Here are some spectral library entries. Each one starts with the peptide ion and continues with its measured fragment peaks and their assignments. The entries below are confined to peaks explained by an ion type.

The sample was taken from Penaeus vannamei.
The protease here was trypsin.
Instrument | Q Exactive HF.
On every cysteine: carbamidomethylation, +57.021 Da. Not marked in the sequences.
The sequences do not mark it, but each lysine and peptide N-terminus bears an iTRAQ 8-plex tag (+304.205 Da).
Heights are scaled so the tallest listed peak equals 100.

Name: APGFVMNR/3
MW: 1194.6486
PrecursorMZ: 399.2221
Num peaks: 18
112.0869 6 imm. R-NH3
158.0951 7 y1-NH3
175.1190 44 y1
272.1355 13 y2-NH3
289.1619 11 y2
302.1499 10 PGF internal
304.1628 8 GFV internal
348.2514 9 a1
376.2435 100 b1
403.1743 8 y3-NH3
410.7110 8 y7++
420.1992 45 y3
519.2692 33 y4
530.3181 24 b3
666.3392 19 y5
677.3848 8 b4
723.3594 49 y6
820.4136 7 y7
Chance of being right: 99%

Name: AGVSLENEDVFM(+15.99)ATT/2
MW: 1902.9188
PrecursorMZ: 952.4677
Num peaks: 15
203.1024 24 y2-H2O
305.2098 56 cleaved tag
359.1188 22 NED internal
366.1488 23 FM(+15.99)A internal
376.2450 86 b1
433.2690 34 b2
504.3370 20 a3
532.3362 87 b3
619.3713 34 b4
732.4496 36 b5
861.4971 58 b6
975.5416 30 b7
1104.5790 25 b8
1219.6123 100 b9
1318.6799 41 b10
Chance of being right: 99%

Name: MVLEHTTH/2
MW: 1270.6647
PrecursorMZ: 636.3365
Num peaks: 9
110.0715 100 imm. H
156.0767 60 y1
239.1142 12 y2-H2O
257.1238 17 y2
436.2481 19 b1
457.7536 11 b5++
499.2712 8 b6-H2O++
648.4052 9 b3
777.4465 19 b4
Chance of being right: 99%

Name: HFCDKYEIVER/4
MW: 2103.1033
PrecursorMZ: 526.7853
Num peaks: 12
110.0716 100 imm. H
136.0759 30 imm. Y
175.1192 48 y1
221.6384 32 b1++
432.9038 12 b5+++
442.2708 33 b1
516.3182 15 y4
589.3333 32 b2
620.8661 14 y7++
645.3563 19 y5
758.3940 15 y9++
808.4197 13 y6
Chance of being right: 99%